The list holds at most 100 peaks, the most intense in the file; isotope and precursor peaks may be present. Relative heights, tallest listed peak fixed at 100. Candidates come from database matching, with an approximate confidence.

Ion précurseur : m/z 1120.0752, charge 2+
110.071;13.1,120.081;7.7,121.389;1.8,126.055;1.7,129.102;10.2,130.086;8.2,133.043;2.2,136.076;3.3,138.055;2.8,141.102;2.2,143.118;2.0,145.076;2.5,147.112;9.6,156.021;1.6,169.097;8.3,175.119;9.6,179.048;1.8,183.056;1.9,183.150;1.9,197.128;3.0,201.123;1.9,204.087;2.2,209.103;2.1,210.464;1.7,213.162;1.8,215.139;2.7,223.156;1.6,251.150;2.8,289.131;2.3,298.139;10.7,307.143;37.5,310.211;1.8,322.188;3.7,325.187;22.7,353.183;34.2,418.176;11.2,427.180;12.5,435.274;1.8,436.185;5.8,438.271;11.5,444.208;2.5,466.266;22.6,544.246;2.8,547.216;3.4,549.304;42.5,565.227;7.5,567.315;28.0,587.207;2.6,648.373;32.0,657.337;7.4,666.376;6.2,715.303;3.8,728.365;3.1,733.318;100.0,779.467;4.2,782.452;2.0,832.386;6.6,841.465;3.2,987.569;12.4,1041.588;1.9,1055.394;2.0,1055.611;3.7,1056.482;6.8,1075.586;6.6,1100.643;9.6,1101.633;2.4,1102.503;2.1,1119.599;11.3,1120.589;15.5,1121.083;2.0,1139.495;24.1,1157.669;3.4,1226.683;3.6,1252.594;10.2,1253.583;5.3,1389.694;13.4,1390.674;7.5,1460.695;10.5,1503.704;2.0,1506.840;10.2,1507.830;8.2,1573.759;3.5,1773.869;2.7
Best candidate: [Gln->pyro-Glu]-QAGLITVLAHLGSYVPAEEC[Carbamidomethyl]K (99%)
Elemental formula: C100H159N25O31S; Bonds covered: 14 of 20; Precursor neutral mass: 2238.136 Da; Order not fixed by the main ion series: Q1-L4, A9-H10, S13-Y14, P16-A17
Assignments: 147.11 (y1), 307.14 (y2), 436.19 (y3), 565.23 (y4), 733.32 (y6), 832.39 (y7), 1139.50 (y10), 1252.59 (y11), 1460.70 (y13), 1573.76 (y14), 1773.87 (y16), 353.18 (b4), 466.27 (b5), 567.32 (b6), 666.38 (b7), 779.47 (b8), 987.57 (b10), 1100.64 (b11), 1157.67 (b12), 1506.84 (b15), 129.10 (y1-H2O), 130.09 (y1-NH3), 289.13 (y2-H2O), 418.18 (y3-H2O), 547.22 (y4-H2O), 715.30 (y6-H2O), 549.30 (b6-H2O), 648.37 (b7-H2O), 1226.68 (b13-H2O), 325.19 (a4), 438.27 (a5), 141.10 (PA-CO internal), 169.10 (PA internal), 197.13 (VP internal), 201.12 (TV internal), 209.10 (AH internal), 215.14 (IT internal), 223.16 (HL-CO internal), 251.15 (HL internal), 298.14 (PAE internal), 322.19 (LAH internal), 427.18 (PAEE internal), 435.27 (LAHL internal), 110.07 (immonium H), 133.04 (immonium C(cam)), 136.08 (immonium Y)

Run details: Species in the dataset: Spodoptera frugiperda and Trichoplusia ni. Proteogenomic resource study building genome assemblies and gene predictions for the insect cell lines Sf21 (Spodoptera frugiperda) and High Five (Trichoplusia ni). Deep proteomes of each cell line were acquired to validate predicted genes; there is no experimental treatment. Recorded for this sample: strain: Sf21; material: cells; extract: tryptic peptides, high pH reversed-phase prefractionated; method: MaxQuant Andromeda peak list, HCD FTMS. enzyme=trypsin. The software merged each recognised isotope cluster into one peak at charge 1.